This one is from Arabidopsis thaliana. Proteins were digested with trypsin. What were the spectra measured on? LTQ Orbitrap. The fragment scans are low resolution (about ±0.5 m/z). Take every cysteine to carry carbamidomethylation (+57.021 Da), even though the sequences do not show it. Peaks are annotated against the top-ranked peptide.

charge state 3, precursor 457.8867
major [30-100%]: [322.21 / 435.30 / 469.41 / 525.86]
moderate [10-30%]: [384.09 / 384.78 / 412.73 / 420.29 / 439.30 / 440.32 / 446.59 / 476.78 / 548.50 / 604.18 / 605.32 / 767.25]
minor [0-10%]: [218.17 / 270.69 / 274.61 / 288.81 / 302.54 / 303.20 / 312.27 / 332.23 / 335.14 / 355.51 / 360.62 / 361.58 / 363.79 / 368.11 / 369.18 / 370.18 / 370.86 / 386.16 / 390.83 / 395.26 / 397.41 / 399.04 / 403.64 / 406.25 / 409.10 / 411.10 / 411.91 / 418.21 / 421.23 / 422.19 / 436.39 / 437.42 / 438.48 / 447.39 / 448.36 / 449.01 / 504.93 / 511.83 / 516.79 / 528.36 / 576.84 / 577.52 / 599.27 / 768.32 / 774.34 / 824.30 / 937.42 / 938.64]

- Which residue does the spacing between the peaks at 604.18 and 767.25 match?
  Here the gap is 163.07, a match for tyrosine (Y) with its residue mass of 163.06.

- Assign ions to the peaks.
  322.21 [y2 +FR], 435.30 [y3 +L], 218.17 [y3 2+], 548.50 [y4 +I], 605.32 [y5 +G], 384.78 [y6 2+ +Y], 439.30 [y10 3+], 604.18 [b5], 767.25 [b6 +Y], 384.09 [b6 2+], 824.30 [b7 +G], 412.73 [b7 2+], 937.42 [b8 +I], 469.41 [b8 2+], 525.86 [b9 2+ +L], 335.14 [b6-H3PO4 2+], 363.79 [b7-H3PO4 2+], 420.29 [b8-H3PO4 2+], 476.78 [b9-H3PO4 2+], 436.39 [y3 isotope]

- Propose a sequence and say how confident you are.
  GHS(ph)IEYGILFR (0.99)

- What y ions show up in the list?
  y2, y3, y4, y5, y6 and y10.

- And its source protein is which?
  (thale cress) hypothetical protein (At1g27850, A0A7G2DTM2), residues 23 to 33; it is shared, with other genes numbering 3.